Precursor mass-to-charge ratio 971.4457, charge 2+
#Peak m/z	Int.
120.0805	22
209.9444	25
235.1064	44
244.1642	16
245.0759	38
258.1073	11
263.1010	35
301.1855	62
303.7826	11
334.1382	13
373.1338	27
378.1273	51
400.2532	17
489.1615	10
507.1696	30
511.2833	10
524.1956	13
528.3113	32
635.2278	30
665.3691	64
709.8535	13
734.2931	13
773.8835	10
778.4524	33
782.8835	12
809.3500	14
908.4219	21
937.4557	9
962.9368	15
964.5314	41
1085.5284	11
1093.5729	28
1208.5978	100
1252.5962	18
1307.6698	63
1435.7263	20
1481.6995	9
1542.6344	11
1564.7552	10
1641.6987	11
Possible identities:
#1 DFDEQVDEWLHQVGPK (confidence 99%)
Mods: none; Molecular formula: C87H124N22O29; Calculated monoisotopic mass: 1940.8905 Da; Share of listed intensity explained: 86%; Bond coverage: 13 of 15; Source protein: Hsc70-interacting protein-like isoform X1 (LOC116288312, A0A6P8H644); Protein positions: 222-237; Residues whose order the peaks leave open: D1-F2, P15-K16
Peaks accounted for:
120.0805  imm(F)
235.1064  a2
244.1642  y2
245.0759  DE internal
258.1073  EQ internal
263.1010  b2
301.1855  y3
373.1338  DEQ internal
378.1273  b3
400.2532  y4
489.1615  b4-H2O
507.1696  b4
511.2833  y5-NH3
528.3113  y5
635.2278  b5
665.3691  y6
709.8535  y12-NH3++
734.2931  b6
773.8835  y13-H2O++
778.4524  y7
782.8835  y13++
962.9368  precursor-NH3++
964.5314  y8
1093.5729  y9
1208.5978  y10
1307.6698  y11
1435.7263  y12
1542.6344  b12
1564.7552  y13
1641.6987  b13

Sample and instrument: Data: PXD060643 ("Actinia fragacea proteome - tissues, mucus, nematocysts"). Sample source (organism): Actinia fragacea. Sample details: extract: SDT buffer protein extract, trypsin digest. Digestion protease: trypsin. Tandem mass spectra were obtained on Q Exactive HF by means of HCD fragmentation.